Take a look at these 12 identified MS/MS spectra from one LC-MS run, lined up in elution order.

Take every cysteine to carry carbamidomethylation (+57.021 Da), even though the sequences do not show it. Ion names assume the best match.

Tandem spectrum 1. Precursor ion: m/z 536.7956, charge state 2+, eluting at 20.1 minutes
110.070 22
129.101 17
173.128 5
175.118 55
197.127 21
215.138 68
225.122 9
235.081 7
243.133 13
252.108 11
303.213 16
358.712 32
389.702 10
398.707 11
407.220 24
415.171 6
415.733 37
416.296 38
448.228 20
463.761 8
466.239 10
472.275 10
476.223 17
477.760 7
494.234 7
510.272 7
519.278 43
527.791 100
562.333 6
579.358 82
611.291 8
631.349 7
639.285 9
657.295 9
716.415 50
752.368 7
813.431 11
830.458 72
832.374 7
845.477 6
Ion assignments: 175.118 y1, 303.213 y2, 416.296 y3, 579.358 y4, 716.415 y5, 358.712 y5++, 830.458 y6, 415.733 y6++, 472.275 y7++, 243.133 b2, 494.234 b4, 657.295 b5, 562.333 y4-NH3, 813.431 y6-NH3, 407.220 y6-NH3++, 463.761 y7-NH3++, 225.122 b2-H2O, 476.223 b4-H2O, 639.285 b5-H2O, 752.368 b6-H2O, 215.138 a2, 466.239 a4, 527.791 precursor-H2O++, 252.108 internal NH, 415.171 internal NHY, 110.070 immonium H
Likeliest peptide: EINHYLKR [confident]
Taxon: Flavobacterium johnsoniae
Residues whose order the peaks leave open: none

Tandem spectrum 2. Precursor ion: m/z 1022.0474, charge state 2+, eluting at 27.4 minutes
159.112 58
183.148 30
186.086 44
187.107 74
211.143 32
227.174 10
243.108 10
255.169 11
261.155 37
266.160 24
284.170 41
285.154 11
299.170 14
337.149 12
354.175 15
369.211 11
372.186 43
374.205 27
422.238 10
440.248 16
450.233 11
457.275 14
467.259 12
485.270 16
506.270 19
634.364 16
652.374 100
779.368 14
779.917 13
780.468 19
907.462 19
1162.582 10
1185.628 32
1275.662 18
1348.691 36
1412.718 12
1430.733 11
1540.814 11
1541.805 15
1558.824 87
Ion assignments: 284.170 y2, 652.374 y6, 780.468 y7, 1185.628 y10, 1348.691 y11, 1558.824 y13, 779.917 y13++, 187.107 b2, 372.186 b4, 485.270 b5, 266.160 y2-H2O, 634.364 y6-H2O, 1540.814 y13-H2O, 1541.805 y13-NH3, 354.175 b4-H2O, 467.259 b5-H2O, 159.112 a2, 457.275 a5, 183.148 internal LP-CO, 186.086 internal GQ, 211.143 internal LP, 243.108 internal NQ, 285.154 internal VGQ, 299.170 internal GQL, 369.211 internal PSAI, 374.205 internal PIY, 506.270 internal PSAIH, 779.368 internal PIYYNQ
Likeliest peptide: SVGQLPIYYNQKPSAIHK [probable]
Taxon: Flavobacterium johnsoniae
Residues whose order the peaks leave open: S1-V2, G3-Q4, P6-I7, Y9-Q11, P13-I16, H17-K18

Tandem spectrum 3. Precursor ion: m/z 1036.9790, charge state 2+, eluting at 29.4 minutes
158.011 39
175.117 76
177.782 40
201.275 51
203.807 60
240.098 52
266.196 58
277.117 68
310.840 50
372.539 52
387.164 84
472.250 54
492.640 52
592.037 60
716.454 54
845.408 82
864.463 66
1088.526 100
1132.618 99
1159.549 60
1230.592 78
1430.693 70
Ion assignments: 175.117 y1, 845.408 y7, 1088.526 y9, 1159.549 y10, 1230.592 y11, 240.098 b2, 387.164 b3
Likeliest peptide: (pyro)-QQFEQAQAAKDEAENQVR [probable]
Taxon: Flavobacterium johnsoniae
Residues whose order the peaks leave open: Q1-Q2, E4-Q7, K10-D11, E12-V17

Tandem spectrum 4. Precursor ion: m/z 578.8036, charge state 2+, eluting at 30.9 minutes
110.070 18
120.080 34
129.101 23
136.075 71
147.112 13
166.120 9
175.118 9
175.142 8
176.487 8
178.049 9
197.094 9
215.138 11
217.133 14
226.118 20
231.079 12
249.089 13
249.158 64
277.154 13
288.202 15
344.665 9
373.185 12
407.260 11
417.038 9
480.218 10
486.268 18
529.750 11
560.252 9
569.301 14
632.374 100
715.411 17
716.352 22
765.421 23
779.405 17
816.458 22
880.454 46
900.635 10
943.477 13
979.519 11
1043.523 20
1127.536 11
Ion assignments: 147.112 y1, 407.260 y3, 632.374 y5, 779.405 y6, 880.454 y7, 1043.523 y8, 277.154 b2, 129.101 y1-H2O, 715.411 y6-CH4SO, 816.458 y7-CH4SO, 979.519 y8-CH4SO, 249.158 a2, 226.118 internal PQ, 231.079 internal TM(ox)-H2O, 249.089 internal TM(ox), 373.185 internal PQF, 486.268 internal PQFL, 120.080 immonium F, 136.075 immonium Y
Likeliest peptide: IYTM(ox)PQFLK [confident]
Taxon: Flavobacterium johnsoniae
Residues whose order the peaks leave open: P5-Q6, F7-L8

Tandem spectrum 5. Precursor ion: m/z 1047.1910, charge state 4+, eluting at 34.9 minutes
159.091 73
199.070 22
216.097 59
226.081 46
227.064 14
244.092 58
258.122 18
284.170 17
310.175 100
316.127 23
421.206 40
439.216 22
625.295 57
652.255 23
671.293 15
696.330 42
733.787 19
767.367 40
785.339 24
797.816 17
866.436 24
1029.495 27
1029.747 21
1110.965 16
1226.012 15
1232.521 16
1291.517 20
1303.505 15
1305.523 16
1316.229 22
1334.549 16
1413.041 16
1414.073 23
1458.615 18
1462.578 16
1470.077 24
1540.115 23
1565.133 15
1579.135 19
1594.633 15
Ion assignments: 310.175 y2, 439.216 y3, 625.295 y4, 696.330 y5, 767.367 y6, 866.436 y7, 1029.495 y8, 244.092 b2, 1303.505 b11, 652.255 b11++, 733.787 b12++, 1594.633 b13, 797.816 b13++, 1470.077 b25++, 1579.135 b27++, 421.206 y3-H2O, 226.081 b2-H2O, 227.064 b2-NH3, 216.097 a2, 258.122 internal AW, 316.127 internal WE, 159.091 immonium W
Likeliest peptide: NESCGGHFREEYQTEEGEALRDDDNFAYVAAWEYK [probable]
Taxon: Flavobacterium johnsoniae
Residues whose order the peaks leave open: N1-E2, S3-E11, T14-N25, F26-A27, Y34-K35

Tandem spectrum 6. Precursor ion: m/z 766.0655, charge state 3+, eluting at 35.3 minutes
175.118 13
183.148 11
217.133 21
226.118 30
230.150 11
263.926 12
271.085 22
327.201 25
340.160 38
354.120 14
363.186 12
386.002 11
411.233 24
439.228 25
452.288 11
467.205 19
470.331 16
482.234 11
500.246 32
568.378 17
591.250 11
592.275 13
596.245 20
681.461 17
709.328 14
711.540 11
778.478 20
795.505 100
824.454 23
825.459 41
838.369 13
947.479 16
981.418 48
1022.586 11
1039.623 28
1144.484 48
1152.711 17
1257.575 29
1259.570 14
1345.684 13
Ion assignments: 363.186 y3, 500.246 y4, 981.418 y9, 1144.484 y10, 1257.575 y11, 568.378 b5, 681.461 b6, 795.505 b7, 1039.623 b9, 1152.711 b10, 482.234 y4-H2O, 452.288 b4-NH3, 778.478 b7-NH3, 1022.586 b9-NH3, 327.201 internal LNV
Likeliest peptide: KLLNVLNPFLYGSSSYHSEK [probable]
Taxon: Flavobacterium johnsoniae
Residues whose order the peaks leave open: K1-V5, P8-F9, G12-Y16, S18-K20

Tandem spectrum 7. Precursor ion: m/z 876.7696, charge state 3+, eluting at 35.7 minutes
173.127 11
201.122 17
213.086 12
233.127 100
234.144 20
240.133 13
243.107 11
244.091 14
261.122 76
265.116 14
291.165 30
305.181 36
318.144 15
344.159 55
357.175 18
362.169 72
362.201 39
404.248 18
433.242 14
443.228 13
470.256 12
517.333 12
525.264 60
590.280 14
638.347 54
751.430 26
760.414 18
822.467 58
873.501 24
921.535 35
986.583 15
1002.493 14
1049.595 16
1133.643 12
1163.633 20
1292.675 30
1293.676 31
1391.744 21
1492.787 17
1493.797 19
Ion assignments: 305.181 y3, 404.248 y4, 517.333 y5, 760.414 y7, 873.501 y8, 986.583 y9, 1133.643 y10, 201.122 y2-NH3, 1493.797 y13-H2O, 240.133 b2-NH3, 265.116 b5-NH3++
Likeliest peptide: KQSDSGKEQEYNTFLLNELVSAK [probable]
Taxon: Flavobacterium johnsoniae
Residues whose order the peaks leave open: K1-T13, N17-E18, S21-K23

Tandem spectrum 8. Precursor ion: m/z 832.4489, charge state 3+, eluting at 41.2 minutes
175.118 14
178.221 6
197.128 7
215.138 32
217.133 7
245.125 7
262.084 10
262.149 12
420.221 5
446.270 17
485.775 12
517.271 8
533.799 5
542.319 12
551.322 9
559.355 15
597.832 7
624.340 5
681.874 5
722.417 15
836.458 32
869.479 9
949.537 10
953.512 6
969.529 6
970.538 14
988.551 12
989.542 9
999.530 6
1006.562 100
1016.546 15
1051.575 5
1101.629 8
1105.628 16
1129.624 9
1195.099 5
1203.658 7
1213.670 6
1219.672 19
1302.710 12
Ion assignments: 175.118 y1, 262.149 y2, 446.270 y4, 559.355 y5, 722.417 y6, 836.458 y7, 949.537 y8, 1006.562 y9, 1105.628 y10, 1219.672 y11, 869.479 b7, 1016.546 b8, 1129.624 b9, 245.125 y2-NH3, 988.551 y9-H2O, 989.542 y9-NH3, 1302.710 y12-CH4SO, 624.340 b5-H2O, 215.138 a2, 1101.629 a9, 262.084 internal M(ox)N
Likeliest peptide: EIKDRLNFLM(ox)NVGLNYLALSR [confident]
Taxon: Flavobacterium johnsoniae
Residues whose order the peaks leave open: E1-N7, A18-L19

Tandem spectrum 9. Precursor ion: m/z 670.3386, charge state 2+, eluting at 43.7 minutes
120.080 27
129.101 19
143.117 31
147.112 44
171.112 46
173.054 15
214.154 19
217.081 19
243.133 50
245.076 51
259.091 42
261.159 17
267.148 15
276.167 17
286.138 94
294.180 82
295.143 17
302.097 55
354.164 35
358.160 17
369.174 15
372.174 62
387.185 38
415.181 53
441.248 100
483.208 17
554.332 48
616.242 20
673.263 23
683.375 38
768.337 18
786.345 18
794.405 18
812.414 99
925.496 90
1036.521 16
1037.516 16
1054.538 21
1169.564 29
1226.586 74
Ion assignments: 147.112 y1, 294.180 y2, 441.248 y3, 554.332 y4, 683.375 y5, 812.414 y6, 925.496 y7, 1054.538 y8, 1169.564 y9, 1226.586 y10, 171.112 b2, 286.138 b3, 415.181 b4, 786.345 b7, 129.101 y1-H2O, 276.167 y2-H2O, 794.405 y6-H2O, 1036.521 y8-H2O, 1037.516 y8-NH3, 768.337 b7-H2O, 143.117 a2, 387.185 a4, 173.054 internal GD, 217.081 internal DE-CO, 243.133 internal EI, 245.076 internal DE, 259.091 internal EE, 261.159 internal IF, 267.148 internal FF-CO, 295.143 internal FF, 302.097 internal GDE, 354.164 internal EIE-H2O, 358.160 internal DEI, 372.174 internal EIE, 120.080 immonium F
Likeliest peptide: LGDEIEEIFFK [confident]
Taxon: Flavobacterium johnsoniae
Residues whose order the peaks leave open: none

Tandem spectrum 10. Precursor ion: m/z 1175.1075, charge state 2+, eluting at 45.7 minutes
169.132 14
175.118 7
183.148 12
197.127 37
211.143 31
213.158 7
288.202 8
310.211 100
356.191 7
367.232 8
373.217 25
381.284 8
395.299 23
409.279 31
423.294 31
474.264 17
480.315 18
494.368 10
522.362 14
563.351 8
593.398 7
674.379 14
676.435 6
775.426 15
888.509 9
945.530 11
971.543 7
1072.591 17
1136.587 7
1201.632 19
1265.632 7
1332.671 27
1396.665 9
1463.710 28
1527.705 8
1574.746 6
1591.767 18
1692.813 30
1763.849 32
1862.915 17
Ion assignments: 175.118 y1, 373.217 y3, 474.264 y4, 674.379 y6, 775.426 y7, 888.509 y8, 1136.587 y10, 1265.632 y11, 1396.665 y12, 1527.705 y13, 211.143 b2, 310.211 b3, 423.294 b4, 522.362 b5, 593.398 b6, 356.191 y3-NH3, 971.543 y9-CH4SO, 1072.591 y10-CH4SO, 1201.632 y11-CH4SO, 1332.671 y12-CH4SO, 1463.710 y13-CH4SO, 1591.767 y14-CH4SO, 1692.813 y15-CH4SO, 1763.849 y16-CH4SO, 1862.915 y17-CH4SO, 676.435 b7-H2O, 183.148 a2, 395.299 a4, 494.368 a5, 169.132 internal PV-CO, 197.127 internal PV, 213.158 internal VI, 409.279 internal PVIV, 480.315 internal PVIVA
Likeliest peptide: IPVIVATQMMETM(ox)ITSLTPTR [confident]
Taxon: Flavobacterium johnsoniae
Residues whose order the peaks leave open: I1-P2, T7-Q8, T12-M13, S16-L17, P19-T20

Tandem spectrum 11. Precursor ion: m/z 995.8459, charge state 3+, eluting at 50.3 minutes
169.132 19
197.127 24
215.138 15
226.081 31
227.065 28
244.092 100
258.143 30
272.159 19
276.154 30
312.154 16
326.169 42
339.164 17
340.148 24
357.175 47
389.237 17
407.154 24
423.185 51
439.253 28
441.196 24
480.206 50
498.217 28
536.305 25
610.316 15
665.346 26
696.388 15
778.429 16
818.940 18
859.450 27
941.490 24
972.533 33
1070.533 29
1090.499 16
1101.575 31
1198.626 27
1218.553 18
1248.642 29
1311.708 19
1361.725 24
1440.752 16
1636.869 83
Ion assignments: 276.154 y2, 389.237 y3, 536.305 y4, 665.346 y5, 778.429 y6, 941.490 y7, 1070.533 y8, 1198.626 y9, 1311.708 y10, 1440.752 y11, 1636.869 y13, 818.940 y13++, 244.092 b2, 357.175 b3, 258.143 y2-H2O, 226.081 b2-H2O, 227.065 b2-NH3, 339.164 b3-H2O, 340.148 b3-NH3, 441.196 b4-NH3, 498.217 b5-NH3, 610.316 b6-H2O, 1090.499 b10-H2O, 1218.553 b11-H2O, 169.132 internal PV-CO, 197.127 internal PV, 215.138 internal LT, 272.159 internal LTG, 326.169 internal PVE, 407.154 internal YDQ, 439.253 internal LPVE, 696.388 internal PVELKE
Likeliest peptide: QDLTGLTTYDQLPVELKEYIEFIEK [confident]
Taxon: Flavobacterium johnsoniae
Residues whose order the peaks leave open: Q1-D2, T4-L12, P13-V14, E24-K25

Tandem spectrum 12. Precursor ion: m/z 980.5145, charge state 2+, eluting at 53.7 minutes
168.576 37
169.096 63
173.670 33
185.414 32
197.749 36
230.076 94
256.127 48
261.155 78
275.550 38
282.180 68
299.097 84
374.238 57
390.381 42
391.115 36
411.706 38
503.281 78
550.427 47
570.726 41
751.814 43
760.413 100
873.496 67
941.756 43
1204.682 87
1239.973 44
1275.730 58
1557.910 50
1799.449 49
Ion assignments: 261.155 y2, 374.238 y3, 503.281 y4, 760.413 y7, 873.496 y8, 1204.682 y11, 1275.730 y12, 230.076 b2, 299.097 b3-H2O, 169.096 internal PA, 256.127 internal SPA, 282.180 internal PAL
Likeliest peptide: DNSSPALAAFLLSAVELNK [probable]
Taxon: Flavobacterium johnsoniae
Residues whose order the peaks leave open: D1-N2, S3-L7, A9-L11, S13-V15, N18-K19

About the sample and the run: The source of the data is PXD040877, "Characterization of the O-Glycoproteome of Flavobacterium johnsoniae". Organism of origin: Flavobacterium johnsoniae UW101. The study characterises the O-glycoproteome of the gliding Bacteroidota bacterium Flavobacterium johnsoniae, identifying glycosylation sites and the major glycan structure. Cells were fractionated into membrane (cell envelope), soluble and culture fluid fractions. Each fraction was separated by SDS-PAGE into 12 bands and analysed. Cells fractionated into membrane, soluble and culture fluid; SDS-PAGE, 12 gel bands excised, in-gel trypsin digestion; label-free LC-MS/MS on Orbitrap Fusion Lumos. The protease used was trypsin. Acquisition was done on Orbitrap Fusion Lumos.